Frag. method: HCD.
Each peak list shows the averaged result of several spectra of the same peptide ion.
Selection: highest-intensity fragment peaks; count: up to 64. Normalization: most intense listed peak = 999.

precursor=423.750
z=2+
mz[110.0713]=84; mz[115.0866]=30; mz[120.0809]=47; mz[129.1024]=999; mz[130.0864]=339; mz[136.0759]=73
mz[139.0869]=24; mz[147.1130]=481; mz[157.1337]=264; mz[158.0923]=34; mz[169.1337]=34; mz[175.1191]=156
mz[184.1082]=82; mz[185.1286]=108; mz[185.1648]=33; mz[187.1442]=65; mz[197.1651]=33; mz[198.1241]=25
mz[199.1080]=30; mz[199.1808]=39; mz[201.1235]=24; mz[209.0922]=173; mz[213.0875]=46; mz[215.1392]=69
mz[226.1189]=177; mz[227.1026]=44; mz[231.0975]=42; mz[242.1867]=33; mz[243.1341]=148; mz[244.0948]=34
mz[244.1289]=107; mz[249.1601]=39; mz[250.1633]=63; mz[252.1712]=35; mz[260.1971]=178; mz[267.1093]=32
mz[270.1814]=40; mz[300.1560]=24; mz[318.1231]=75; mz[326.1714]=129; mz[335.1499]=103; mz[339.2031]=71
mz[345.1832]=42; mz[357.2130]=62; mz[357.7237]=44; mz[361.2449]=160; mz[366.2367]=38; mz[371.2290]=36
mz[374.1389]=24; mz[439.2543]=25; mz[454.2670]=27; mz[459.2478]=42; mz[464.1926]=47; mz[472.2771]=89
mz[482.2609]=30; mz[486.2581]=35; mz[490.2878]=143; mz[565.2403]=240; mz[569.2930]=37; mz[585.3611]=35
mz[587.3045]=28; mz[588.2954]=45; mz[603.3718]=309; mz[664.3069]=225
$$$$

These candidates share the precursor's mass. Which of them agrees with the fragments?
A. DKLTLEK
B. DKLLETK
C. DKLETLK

C
How many b and y ions match? 6 for A, 6 for B and 10 for C.

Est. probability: 99%
Annotation: 147.1130 y(1) | 260.1971 y(2) | 361.2449 y(3) | 490.2878 y(4) | 603.3718 y(5) | 366.2367 y(6)²⁺ | 244.1289 b(2) | 357.2130 b(3) | 486.2581 b(4) | 587.3045 b(5) | 129.1024 y(1)-H2O | 130.0864 y(1)-NH3 | 242.1867 y(2)-H2O | 472.2771 y(4)-H2O | 585.3611 y(5)-H2O | 357.7237 y(6)-NH3²⁺ | 226.1189 b(2)-H2O | 227.1026 b(2)-NH3 | 339.2031 b(3)-H2O | 569.2930 b(5)-H2O | 371.2290 internal KLE